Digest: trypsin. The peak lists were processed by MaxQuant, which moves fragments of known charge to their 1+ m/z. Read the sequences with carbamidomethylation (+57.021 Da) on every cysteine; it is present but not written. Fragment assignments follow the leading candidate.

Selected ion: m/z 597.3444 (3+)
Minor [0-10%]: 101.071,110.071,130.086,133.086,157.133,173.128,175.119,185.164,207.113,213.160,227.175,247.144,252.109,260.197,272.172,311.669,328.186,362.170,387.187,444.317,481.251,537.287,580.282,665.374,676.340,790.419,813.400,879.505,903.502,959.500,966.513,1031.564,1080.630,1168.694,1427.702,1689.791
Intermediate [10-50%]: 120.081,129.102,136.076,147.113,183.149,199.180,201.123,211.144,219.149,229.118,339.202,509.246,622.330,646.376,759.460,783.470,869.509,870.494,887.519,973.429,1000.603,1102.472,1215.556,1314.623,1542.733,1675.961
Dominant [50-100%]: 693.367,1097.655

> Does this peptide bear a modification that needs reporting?
Negative.

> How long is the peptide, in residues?
Number of residues: 17.

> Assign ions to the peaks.
101.071: Imm-Q
110.071: Imm-H
129.102: y1-H2O+
130.086: y1-NH3+
147.113: y1+
173.128: int(LS-CO)
183.149: int(PL-CO)
199.180: int(IL-CO)
201.123: int(LS)
211.144: int(PL)
227.175: int(IL)
252.109: b2+
260.197: y2+
311.669: b6++
339.202: int(PLQ)
387.187: int(LSDA)
444.317: y4+
481.251: a5+
509.246: b5+
622.330: b6+
646.376: y6+
665.374: a7+
676.340: b7-NH3+
693.367: b7+
759.460: y7+
790.419: b8+
869.509: y8-H2O+
870.494: y8-NH3+
887.519: y8+
903.502: b9+
1000.603: y9+
1031.564: b10+
1080.630: y10-NH3+
1097.655: y10+
1168.694: y11+

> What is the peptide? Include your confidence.
HNSGILAPLQLSDALIK (confidence 0.99)

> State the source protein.
Upstream activation factor subunit UAF30-like isoform X1 (LOC104248558, A0A1U7YMC9, Nicotiana sylvestris), residues 255 to 271; the same sequence is also encoded elsewhere (other genes: 2).

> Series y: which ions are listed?
y1, y2, y4, y6, y7, y8, y9, y10 and y11.

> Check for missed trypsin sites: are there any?
No.